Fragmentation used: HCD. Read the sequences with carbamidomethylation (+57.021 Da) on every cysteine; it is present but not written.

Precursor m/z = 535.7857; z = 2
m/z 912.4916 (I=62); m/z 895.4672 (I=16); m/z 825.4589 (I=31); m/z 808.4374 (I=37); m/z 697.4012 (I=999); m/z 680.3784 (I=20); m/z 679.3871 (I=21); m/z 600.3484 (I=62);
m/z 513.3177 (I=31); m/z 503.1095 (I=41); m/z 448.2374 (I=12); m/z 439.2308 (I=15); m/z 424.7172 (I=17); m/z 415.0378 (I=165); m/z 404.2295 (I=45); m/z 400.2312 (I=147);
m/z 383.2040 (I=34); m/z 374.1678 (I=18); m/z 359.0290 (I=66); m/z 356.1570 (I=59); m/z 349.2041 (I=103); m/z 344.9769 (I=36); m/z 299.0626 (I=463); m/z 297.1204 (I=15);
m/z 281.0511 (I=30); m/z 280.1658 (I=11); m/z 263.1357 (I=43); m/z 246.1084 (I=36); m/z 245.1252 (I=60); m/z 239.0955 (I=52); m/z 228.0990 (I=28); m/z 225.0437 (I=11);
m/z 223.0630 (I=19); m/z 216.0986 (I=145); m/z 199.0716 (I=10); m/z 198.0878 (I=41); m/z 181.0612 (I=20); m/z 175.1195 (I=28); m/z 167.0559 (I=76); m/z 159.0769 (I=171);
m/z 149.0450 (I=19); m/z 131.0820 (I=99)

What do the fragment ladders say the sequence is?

The neutral mass calculated from the precursor m/z 535.7857 and charge 2+ is 1069.557 Da.

y fragments, read from the C-terminus, starting with one water and one proton (19.018):
y1 175.1195: +156.1017 = R
y3 400.2312: +225.1117 = tentatively P + Q, order unknown
y4 513.3177: +113.0865 = L/I
y5 600.3484: +87.0307 = S
y6 697.4012: +97.0528 = P
y7 825.4589: +128.0577 = Q
y8 912.4916: +87.0327 = S
From the end of the y ladder to the whole peptide (MH+): 158.07 = tentatively A + S, or G + T, order unknown

Beginning at a proton (1.007), read the b ions from the N-terminus:
b2 159.0769: +158.0696 = tentatively A + S, or G + T, order unknown
b3 246.1084: +87.0315 = S
b4 374.1678: +128.0594 = Q

What the steps support is <gap 158.0696>SQPSL<gap 225.1117>R; they leave the rest open. L stands for leucine or isoleucine, which have the same mass.

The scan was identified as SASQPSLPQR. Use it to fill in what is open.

Gap 158.0696 -> SA (158.069)
Gap 225.1117 -> PQ (225.111)
The whole peptide comes to 1069.552 Da, against 1069.557 measured.

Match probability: 99%
Peaks accounted for:
* 131.0820 = a2
* 159.0769 = b2
* 175.1195 = y1
* 198.0878 = int(SQ-H2O)
* 216.0986 = int(SQ)
* 228.0990 = b3-H2O
* 246.1084 = b3
* 349.2041 = y6 2+
* 356.1570 = b4-H2O
* 374.1678 = b4
* 383.2040 = y3-NH3
* 400.2312 = y3
* 404.2295 = y7-H2O 2+
* 448.2374 = y8-NH3 2+
* 513.3177 = y4
* 600.3484 = y5
* 679.3871 = y6-H2O
* 680.3784 = y6-NH3
* 697.4012 = y6
* 808.4374 = y7-NH3
* 825.4589 = y7
* 895.4672 = y8-NH3
* 912.4916 = y8